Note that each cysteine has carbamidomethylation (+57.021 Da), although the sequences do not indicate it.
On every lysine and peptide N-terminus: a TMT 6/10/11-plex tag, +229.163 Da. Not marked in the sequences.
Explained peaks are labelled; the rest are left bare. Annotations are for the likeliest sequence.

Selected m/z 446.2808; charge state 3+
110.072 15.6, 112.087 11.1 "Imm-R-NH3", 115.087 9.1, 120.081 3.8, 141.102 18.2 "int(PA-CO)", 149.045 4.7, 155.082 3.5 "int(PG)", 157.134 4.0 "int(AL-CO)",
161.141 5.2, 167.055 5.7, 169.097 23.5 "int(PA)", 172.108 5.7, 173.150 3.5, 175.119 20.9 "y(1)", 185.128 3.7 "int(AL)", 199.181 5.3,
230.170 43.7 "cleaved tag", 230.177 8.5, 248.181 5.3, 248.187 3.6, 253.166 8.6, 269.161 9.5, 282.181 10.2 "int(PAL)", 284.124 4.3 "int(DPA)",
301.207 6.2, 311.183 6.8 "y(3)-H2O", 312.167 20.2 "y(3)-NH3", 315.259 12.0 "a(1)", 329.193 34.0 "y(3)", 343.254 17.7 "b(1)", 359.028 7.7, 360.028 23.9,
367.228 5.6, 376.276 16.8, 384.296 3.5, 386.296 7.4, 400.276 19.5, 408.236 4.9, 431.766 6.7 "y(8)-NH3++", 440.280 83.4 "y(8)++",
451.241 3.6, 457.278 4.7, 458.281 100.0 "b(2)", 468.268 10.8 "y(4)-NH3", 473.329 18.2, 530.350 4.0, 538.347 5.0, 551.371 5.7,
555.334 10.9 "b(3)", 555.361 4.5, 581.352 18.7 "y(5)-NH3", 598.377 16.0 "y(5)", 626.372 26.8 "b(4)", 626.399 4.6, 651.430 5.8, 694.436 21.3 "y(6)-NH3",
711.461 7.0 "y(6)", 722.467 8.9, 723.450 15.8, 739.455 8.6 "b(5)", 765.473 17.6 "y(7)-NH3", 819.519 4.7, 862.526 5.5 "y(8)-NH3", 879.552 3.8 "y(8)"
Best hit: LDPALLRPGR
Probability correct: 35%
Also possible: IDPAILRPGR (35%); LDPALIRPGR (20%); IDPALLRPGR (10%)

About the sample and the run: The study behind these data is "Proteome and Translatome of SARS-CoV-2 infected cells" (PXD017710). Sample organism: Homo sapiens. Sample conditions: run type: fraction series; material: cells; fraction: 6. For digestion, trypsin was used. Spectra were acquired by HCD fragmentation; the instrument was Q Exactive HF.